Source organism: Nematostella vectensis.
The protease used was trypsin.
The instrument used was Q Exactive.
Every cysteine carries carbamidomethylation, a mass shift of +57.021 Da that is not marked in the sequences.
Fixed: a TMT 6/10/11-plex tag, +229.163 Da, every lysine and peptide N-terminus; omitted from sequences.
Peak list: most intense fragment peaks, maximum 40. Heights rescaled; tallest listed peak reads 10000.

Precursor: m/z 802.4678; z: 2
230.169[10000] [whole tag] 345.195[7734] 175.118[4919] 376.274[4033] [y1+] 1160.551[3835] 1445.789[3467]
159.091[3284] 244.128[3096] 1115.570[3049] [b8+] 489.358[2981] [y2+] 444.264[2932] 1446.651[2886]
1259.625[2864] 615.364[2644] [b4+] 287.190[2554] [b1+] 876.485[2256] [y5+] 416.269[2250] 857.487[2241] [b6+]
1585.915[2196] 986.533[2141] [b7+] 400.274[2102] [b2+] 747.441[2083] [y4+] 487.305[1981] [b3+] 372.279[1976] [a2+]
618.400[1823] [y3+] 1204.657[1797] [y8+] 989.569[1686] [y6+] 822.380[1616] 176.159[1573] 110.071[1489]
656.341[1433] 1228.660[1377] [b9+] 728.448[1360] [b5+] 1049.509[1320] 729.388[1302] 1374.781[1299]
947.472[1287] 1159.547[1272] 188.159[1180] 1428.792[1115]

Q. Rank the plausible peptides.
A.
  GLSQLEEELK - 99%